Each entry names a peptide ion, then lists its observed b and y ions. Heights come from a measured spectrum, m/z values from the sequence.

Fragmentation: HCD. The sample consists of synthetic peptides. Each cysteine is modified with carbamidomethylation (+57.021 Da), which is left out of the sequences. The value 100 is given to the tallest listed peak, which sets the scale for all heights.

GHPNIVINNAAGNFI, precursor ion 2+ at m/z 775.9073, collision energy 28
	132.102 (4%) [y1]
	195.088 (61%) [b2]
	279.170 (84%) [y2]
	292.140 (1%) [b3]
	393.213 (6%) [y3]
	406.183 (8%) [b4]
	423.235 (4%) [b8 2+]
	450.235 (7%) [y4]
	480.257 (46%) [b9 2+]
	515.775 (67%) [b10 2+]
	519.267 (37%) [b5]
	521.272 (16%) [y5]
	551.294 (22%) [b11 2+]
	579.804 (14%) [b12 2+]
	592.309 (7%) [y6]
	618.336 (64%) [b6]
	636.826 (25%) [b13 2+]
	706.352 (3%) [y7]
	710.360 (100%) [b14 2+]
	731.420 (58%) [b7]
	820.395 (6%) [y8]
	845.463 (26%) [b8]
	933.479 (5%) [y9]
	959.506 (26%) [b9]
	1030.543 (57%) [b10]
	1101.580 (60%) [b11]
	1158.601 (25%) [b12]
	1272.644 (48%) [b13]
	1356.727 (3%) [y13]

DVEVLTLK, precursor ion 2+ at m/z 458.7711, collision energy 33
	147.113 (74%) [y1]
	215.103 (34%) [b2]
	260.197 (26%) [y2]
	344.145 (9%) [b3]
	361.245 (32%) [y3]
	474.329 (24%) [y4]
	573.397 (31%) [y5]
	702.440 (100%) [y6]

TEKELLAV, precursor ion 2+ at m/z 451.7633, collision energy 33
	118.086 (100%) [y1]
	189.123 (62%) [y2]
	231.098 (14%) [b2]
	301.163 (1%) [b5 2+]
	302.207 (1%) [y3]
	357.705 (1%) [b6 2+]
	359.193 (8%) [b3]
	488.235 (21%) [b4]
	601.319 (44%) [b5]
	714.403 (26%) [b6]
	785.440 (11%) [b7]
	801.472 (1%) [y7]

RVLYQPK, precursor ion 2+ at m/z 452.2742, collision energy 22
	147.113 (4%) [y1]
	244.166 (71%) [y2]
	330.695 (7%) [b5 2+]
	369.261 (5%) [b3]
	372.224 (1%) [y3]
	532.324 (12%) [b4]
	535.287 (1%) [y4]
	660.383 (100%) [b5]

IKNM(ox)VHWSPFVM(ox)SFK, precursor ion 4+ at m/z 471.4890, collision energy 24
	147.113 (8%) [y1]
	242.186 (2%) [b2]
	264.628 (5%) [y4 2+]
	294.181 (6%) [y2]
	314.162 (10%) [y5 2+]
	338.173 (5%) [b8 3+]
	381.213 (27%) [y3]
	436.223 (5%) [y7 2+]
	452.569 (1%) [b11 3+]
	463.239 (3%) [b7 2+]
	506.755 (77%) [b8 2+]
	528.249 (83%) [y4]
	555.282 (39%) [b9 2+]
	572.778 (1%) [y9 2+]
	590.622 (3%) [y14 3+]
	627.317 (51%) [y5]
	628.816 (100%) [b10 2+]
	678.350 (21%) [b11 2+]
	774.385 (6%) [y6]
	795.384 (1%) [b13 2+]
	871.438 (1%) [y7]
	1012.503 (3%) [b8]

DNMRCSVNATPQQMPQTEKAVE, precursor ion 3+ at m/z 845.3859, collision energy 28
	148.060 (28%) [y1]
	247.129 (18%) [y2]
	451.235 (24%) [y8 2+]
	489.200 (14%) [b8 2+]
	524.719 (25%) [b9 2+]
	575.242 (25%) [b10 2+]
	676.351 (11%) [y6]
	693.340 (67%) [y12 2+]
	751.827 (23%) [b13 2+]
	836.404 (70%) [y15 2+]
	863.350 (18%) [b7]
	901.463 (80%) [y8]
	977.393 (22%) [b8]
	1032.503 (20%) [y9]
	1048.430 (19%) [b9]
	1144.514 (13%) [b20 2+]
	1149.478 (100%) [b10]
	1385.673 (25%) [y12]

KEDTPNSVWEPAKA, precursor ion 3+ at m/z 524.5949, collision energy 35
	187.090 (3%) [b3 2+]
	193.624 (2%) [y4 2+]
	218.150 (27%) [y2]
	258.145 (3%) [b2]
	289.187 (7%) [y3]
	343.161 (4%) [b6 2+]
	351.184 (3%) [y6 2+]
	373.172 (5%) [b3]
	386.240 (100%) [y4]
	386.677 (12%) [b7 2+]
	474.219 (19%) [b4]
	515.282 (11%) [y5]
	571.272 (5%) [b5]
	685.315 (22%) [b6]
	701.362 (40%) [y6]
	772.347 (25%) [b7]
	800.430 (4%) [y7]
	871.416 (12%) [b8]
	887.462 (3%) [y8]
	1057.495 (1%) [b9]

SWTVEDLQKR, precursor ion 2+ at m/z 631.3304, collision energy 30
	175.119 (18%) [y1]
	274.119 (53%) [b2]
	303.214 (4%) [y2]
	375.166 (22%) [b3]
	394.717 (6%) [y6 2+]
	431.272 (6%) [y3]
	444.251 (11%) [y7 2+]
	474.235 (1%) [b4]
	494.775 (46%) [y8 2+]
	544.357 (19%) [y4]
	587.814 (11%) [y9 2+]
	659.383 (26%) [y5]
	788.426 (72%) [y6]
	887.495 (52%) [y7]
	988.542 (100%) [y8]

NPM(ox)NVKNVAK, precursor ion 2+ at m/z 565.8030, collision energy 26
	147.113 (18%) [y1]
	212.103 (5%) [b2]
	218.150 (14%) [y2]
	317.218 (2%) [y3]
	359.138 (3%) [b3]
	431.261 (8%) [y4]
	457.232 (1%) [b8 2+]
	460.255 (28%) [y8 2+]
	473.181 (3%) [b4]
	492.750 (2%) [b9 2+]
	508.781 (100%) [y9 2+]
	559.356 (9%) [y5]
	572.250 (9%) [b5]
	658.425 (6%) [y6]
	772.468 (12%) [y7]
	913.456 (10%) [b8]
	919.503 (7%) [y8]
	984.493 (12%) [b9]

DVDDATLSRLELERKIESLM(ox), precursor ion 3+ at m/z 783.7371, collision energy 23
	166.053 (100%) [y1]
	215.103 (44%) [b2]
	279.137 (17%) [y2]
	330.130 (10%) [b3]
	366.169 (21%) [y3]
	445.157 (17%) [b4]
	446.750 (18%) [y7 2+]
	495.212 (12%) [y4]
	516.194 (5%) [b5]
	567.813 (19%) [y9 2+]
	632.334 (7%) [y10 2+]
	766.927 (7%) [y12 2+]
	807.410 (9%) [b14 2+]
	810.443 (13%) [y13 2+]
	866.985 (17%) [y14 2+]
	871.458 (11%) [b15 2+]
	917.509 (12%) [y15 2+]
	928.000 (31%) [b16 2+]
	953.027 (16%) [y16 2+]
	992.521 (33%) [b17 2+]
	1010.541 (21%) [y17 2+]
	1036.037 (45%) [b18 2+]
	1068.054 (57%) [y18 2+]
	1092.579 (91%) [b19 2+]

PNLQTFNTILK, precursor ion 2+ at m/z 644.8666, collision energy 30
	147.113 (21%) [y1]
	212.103 (100%) [b2]
	260.197 (26%) [y2]
	325.187 (40%) [b3]
	373.281 (5%) [y3]
	453.246 (13%) [b4]
	474.329 (7%) [y4]
	554.293 (3%) [b5]
	588.372 (14%) [y5]
	701.362 (3%) [b6]
	735.440 (24%) [y6]
	815.405 (3%) [b7]
	836.488 (63%) [y7]
	916.452 (8%) [b8]
	964.546 (47%) [y8]
	1029.536 (5%) [b9]
	1077.630 (54%) [y9]
	1142.620 (1%) [b10]
	1191.673 (25%) [y10]

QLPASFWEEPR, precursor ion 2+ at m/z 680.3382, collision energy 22
	175.119 (7%) [y1]
	242.150 (27%) [b2]
	272.172 (8%) [y2]
	339.203 (1%) [b3]
	401.214 (4%) [y3]
	410.240 (1%) [b4]
	497.272 (1%) [b5]
	530.257 (5%) [y4]
	559.767 (100%) [y9 2+]
	616.309 (3%) [y10 2+]
	644.340 (1%) [b6]
	716.336 (13%) [y5]
	863.405 (7%) [y6]
	950.437 (8%) [y7]
	1021.474 (4%) [y8]
	1088.505 (1%) [b9]
	1118.526 (66%) [y9]
	1185.557 (1%) [b10]

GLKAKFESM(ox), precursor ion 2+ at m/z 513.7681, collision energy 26
	166.053 (26%) [y1]
	171.113 (9%) [b2]
	253.085 (29%) [y2]
	299.208 (6%) [b3]
	370.245 (16%) [b4]
	382.128 (3%) [y3]
	387.729 (1%) [b7 2+]
	428.715 (100%) [y7 2+]
	431.245 (5%) [b8 2+]
	485.257 (7%) [y8 2+]
	498.340 (9%) [b5]
	529.196 (13%) [y4]
	645.408 (6%) [b6]
	657.291 (21%) [y5]
	728.328 (83%) [y6]
	774.451 (19%) [b7]
	856.423 (36%) [y7]
	861.483 (19%) [b8]